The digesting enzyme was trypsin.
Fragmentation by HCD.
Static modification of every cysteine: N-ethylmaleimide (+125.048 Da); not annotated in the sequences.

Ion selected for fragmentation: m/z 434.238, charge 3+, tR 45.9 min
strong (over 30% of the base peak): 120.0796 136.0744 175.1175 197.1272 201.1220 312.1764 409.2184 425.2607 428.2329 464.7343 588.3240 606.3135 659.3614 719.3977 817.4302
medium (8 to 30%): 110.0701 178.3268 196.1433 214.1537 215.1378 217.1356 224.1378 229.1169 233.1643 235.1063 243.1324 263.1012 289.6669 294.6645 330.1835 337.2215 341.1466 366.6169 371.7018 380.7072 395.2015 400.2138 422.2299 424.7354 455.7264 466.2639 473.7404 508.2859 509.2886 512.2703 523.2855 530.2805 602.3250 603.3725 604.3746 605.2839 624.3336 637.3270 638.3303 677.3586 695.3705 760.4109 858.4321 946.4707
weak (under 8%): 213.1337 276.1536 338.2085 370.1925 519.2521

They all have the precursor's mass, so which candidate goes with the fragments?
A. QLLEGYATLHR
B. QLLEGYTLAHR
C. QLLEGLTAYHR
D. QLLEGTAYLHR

Answer: D (QLLEGTAYLHR).

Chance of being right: 0.99
Peak identities:
y4 588.3240
y3 425.2607
y8-H2O 2+ 464.7343
y2 312.1764
immonium Y 136.0744
y5 659.3614
y7 817.4302
y1 175.1175
y7 2+ 409.2184
precursor-H2O 3+ 428.2329
LE-CO internal 215.1378
y5 2+ 330.1835
b7-H2O 695.3705
LE internal 243.1324
a2 214.1537
y8 2+ 473.7404
b6-H2O 624.3336
y8 946.4707
y4 2+ 294.6645
b2-H2O 224.1378
y9 2+ 530.2805
b5-H2O 523.2855
AY internal 235.1063
immonium H 110.0701
y7-H2O 2+ 400.2138
b3-H2O 337.2215
b8-H2O 858.4321
y6 2+ 380.7072
y6 760.4109
b4-H2O 466.2639
y6-H2O 2+ 371.7018
b3-NH3 338.2085
y3 2+ 213.1337